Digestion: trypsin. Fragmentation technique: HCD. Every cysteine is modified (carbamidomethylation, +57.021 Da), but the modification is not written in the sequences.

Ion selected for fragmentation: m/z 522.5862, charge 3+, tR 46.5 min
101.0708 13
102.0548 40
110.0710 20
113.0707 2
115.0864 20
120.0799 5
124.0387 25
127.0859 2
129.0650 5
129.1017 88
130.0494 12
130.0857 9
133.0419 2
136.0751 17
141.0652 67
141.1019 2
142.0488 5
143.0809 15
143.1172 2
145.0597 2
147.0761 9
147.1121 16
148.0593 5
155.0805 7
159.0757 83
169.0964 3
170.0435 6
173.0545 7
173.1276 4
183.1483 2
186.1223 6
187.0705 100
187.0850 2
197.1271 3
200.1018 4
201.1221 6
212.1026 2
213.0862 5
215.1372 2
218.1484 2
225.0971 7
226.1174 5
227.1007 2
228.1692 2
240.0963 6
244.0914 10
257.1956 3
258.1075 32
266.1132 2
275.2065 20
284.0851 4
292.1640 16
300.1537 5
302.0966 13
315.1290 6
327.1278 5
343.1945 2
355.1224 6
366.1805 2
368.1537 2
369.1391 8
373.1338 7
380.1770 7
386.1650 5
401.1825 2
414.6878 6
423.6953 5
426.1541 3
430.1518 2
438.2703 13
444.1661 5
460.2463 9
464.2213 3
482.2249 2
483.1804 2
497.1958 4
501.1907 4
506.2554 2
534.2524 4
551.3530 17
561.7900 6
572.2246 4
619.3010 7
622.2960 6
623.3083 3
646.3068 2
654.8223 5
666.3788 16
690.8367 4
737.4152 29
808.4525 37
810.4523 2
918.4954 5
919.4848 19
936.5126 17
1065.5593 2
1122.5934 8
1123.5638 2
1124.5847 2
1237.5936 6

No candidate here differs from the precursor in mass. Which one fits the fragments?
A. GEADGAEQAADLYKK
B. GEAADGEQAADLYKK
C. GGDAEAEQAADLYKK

B - GEAADGEQAADLYKK. b and y ions that find a matching peak: 15 for A, 17 for B and 11 for C.

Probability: 0.99
Labelled peaks: 187.0705 is b2; 129.1017 is y1-H2O; 159.0757 is a2; 102.0548 is Imm-E; 808.4525 is y7; 258.1075 is b3; 737.4152 is y6; 275.2065 is y2; 115.0864 is internal AA-CO; 919.4848 is y8-NH3; 136.0751 is Imm-Y; 936.5126 is y8; 551.3530 is y4; 666.3788 is y5; 292.1640 is internal YK; 147.1121 is y1; 143.0809 is internal AA; 302.0966 is internal DGE; 101.0708 is Imm-Q; 438.2703 is y3; 244.0914 is internal ADG; 130.0857 is y1-NH3; 460.2463 is y8-NH3++; 173.0545 is internal DG; 619.3010 is y11++; 373.1338 is internal ADGE; 240.0963 is b3-H2O; 1237.5936 is y11; 315.1290 is internal GEQ; 561.7900 is y10++; 300.1537 is internal ADL; 918.4954 is y8-H2O; 654.8223 is y12++; 444.1661 is b5; 386.1650 is internal GEQA; 200.1018 is internal QA; 501.1907 is b6; 284.0851 is internal DGE-H2O; 257.1956 is y2-H2O; 145.0597 is internal DG-CO; 483.1804 is b6-H2O; 646.3068 is y12-NH3++; 430.1518 is internal DGEQ; 1065.5593 is y9